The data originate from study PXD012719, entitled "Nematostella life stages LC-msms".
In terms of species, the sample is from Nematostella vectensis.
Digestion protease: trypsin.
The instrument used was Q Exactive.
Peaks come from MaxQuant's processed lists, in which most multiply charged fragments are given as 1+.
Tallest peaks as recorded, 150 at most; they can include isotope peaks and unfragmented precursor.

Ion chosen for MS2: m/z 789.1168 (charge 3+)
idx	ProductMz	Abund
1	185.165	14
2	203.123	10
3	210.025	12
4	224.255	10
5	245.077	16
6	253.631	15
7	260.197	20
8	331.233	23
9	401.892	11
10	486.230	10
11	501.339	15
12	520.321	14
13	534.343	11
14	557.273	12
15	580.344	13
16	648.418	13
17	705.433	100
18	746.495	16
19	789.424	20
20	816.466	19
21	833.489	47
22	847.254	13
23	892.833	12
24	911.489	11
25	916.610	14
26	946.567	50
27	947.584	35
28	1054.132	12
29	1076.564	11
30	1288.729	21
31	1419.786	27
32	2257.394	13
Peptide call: VIGLHILGLGADEMLQGFAVAIK
Confidence: 99%
Calculated mass: 2364.3239 Da
Cleavages seen: 12 of 22
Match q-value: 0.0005
Organism: Nematostella vectensis
Order taken from the database: V1-H5, G8-L9, G10-D12, A19-V20, I22-K23
Peak identities: 185.165 [a2], 245.077 [int DE], 260.197 [y2], 331.233 [y3], 501.339 [y5], 520.321 [b5], 580.344 [b12^2+], 648.418 [y6], 705.433 [y7], 746.495 [b7], 816.466 [y8-17], 833.489 [y8], 916.610 [b9], 946.567 [y9], 1288.729 [b13], 1419.786 [b14]